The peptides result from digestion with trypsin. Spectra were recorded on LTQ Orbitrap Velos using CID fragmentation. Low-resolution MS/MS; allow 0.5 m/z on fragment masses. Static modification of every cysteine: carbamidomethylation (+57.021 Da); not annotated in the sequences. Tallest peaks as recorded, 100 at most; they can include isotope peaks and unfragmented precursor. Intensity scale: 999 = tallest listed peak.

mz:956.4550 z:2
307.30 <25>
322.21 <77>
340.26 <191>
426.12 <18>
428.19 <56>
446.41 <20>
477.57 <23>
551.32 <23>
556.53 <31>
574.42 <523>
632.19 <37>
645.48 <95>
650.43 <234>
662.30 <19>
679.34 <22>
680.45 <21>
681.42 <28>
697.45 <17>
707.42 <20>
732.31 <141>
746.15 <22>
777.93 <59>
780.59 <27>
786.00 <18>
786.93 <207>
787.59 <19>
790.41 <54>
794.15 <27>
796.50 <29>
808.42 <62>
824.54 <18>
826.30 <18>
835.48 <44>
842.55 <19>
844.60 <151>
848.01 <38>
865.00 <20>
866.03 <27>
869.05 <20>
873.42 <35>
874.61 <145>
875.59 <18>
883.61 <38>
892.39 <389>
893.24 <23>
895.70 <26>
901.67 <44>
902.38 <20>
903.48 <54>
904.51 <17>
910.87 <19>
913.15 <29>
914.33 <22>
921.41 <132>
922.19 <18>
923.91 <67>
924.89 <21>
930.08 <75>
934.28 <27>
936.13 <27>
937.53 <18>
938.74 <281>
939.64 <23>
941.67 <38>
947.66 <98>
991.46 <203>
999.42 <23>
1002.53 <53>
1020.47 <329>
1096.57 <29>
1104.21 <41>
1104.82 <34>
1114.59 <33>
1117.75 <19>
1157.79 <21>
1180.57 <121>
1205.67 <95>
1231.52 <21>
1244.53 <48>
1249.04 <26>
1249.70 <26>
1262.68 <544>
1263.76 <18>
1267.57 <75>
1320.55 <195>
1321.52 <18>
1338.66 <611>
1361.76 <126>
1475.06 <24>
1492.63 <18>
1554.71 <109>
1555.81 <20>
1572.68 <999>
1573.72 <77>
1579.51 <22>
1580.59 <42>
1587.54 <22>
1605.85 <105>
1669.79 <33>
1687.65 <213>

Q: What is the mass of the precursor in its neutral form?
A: By the relation M = (m/z − 1.00728) × 2, M is 1910.895 Da.

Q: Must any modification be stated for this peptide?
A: None to report.

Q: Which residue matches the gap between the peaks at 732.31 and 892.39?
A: The match is cysteine (C) with carbamidomethylation: gap 160.08, residue mass 160.03.

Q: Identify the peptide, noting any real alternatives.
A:
  SHDPNVGTLVCSAPGLCK 99%

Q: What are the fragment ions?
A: 307.30 y2, 322.21 b3-H2O, 340.26 b3, 551.32 b5, 574.42 y5, 645.48 y6, 650.43 b6, 679.34 a7, 681.42 y13^2, 732.31 y7, 786.93 y15^2, 790.41 b8-H2O, 808.42 b8, 844.60 y16^2, 874.61 b17-H2O^2 or y8-H2O, 892.39 y8, 893.24 y8 isotope, 903.48 b9-H2O, 913.15 y17^2, 921.41 b9, 947.66 precursor-H2O^2, 991.46 y9, 1002.53 b10-H2O, 1020.47 b10, 1180.57 b11, 1205.67 y11, 1244.53 y12-H2O, 1249.70 b12-H2O, 1262.68 y12, 1263.76 y12 isotope, 1267.57 b12, 1320.55 b13-H2O, 1338.66 b13, 1361.76 y13, 1554.71 y15-H2O, 1572.68 y15, 1573.72 y15 isotope, 1605.85 b16, 1669.79 y16-H2O, 1687.65 y16

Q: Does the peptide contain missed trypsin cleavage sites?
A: Missed cleavages: none.

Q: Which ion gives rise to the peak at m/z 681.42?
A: The identity of the m/z 681.42 peak is y13^2: the last 13 residues (VGTLVCSAPGLCK), charge 2+.

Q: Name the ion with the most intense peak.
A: Identity of m/z 1572.68: y15 - the last 15 residues (PNVGTLVCSAPGLCK), charge 1+.

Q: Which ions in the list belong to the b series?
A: b3, b5, b6, b8, b9, b10, b11, b12, b13 and b16.